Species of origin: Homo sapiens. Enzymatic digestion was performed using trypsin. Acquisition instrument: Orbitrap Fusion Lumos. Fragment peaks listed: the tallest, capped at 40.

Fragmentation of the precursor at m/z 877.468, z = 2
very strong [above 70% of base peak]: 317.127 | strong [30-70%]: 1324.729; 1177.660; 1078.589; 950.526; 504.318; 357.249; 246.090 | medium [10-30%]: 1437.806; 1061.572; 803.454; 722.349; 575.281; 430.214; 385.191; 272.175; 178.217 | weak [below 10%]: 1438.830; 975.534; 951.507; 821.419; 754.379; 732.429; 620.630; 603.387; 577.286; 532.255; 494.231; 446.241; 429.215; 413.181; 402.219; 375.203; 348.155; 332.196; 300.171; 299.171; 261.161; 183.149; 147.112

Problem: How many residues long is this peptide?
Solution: 15 amino acid residues.

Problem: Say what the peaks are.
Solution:
mz,ion
147.112,y_1
357.249,y_3
504.318,y_4
603.387,y_5
732.429,y_6
950.526,y_8
1078.589,y_9
1177.660,y_10
1324.729,y_11
1437.806,y_12
246.090,b_2
317.127,b_3
430.214,b_4
577.286,b_5
1061.572,y_9-NH3
413.181,b_4-NH3
402.219,a_4
261.161,int(LF)
299.171,int(NAL)
332.196,int(ALF)
348.155,int(FAE)
375.203,int(FVQ)
446.241,int(NALF)

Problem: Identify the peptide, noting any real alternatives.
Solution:
- MNALFVQFAEVFPLK: 99%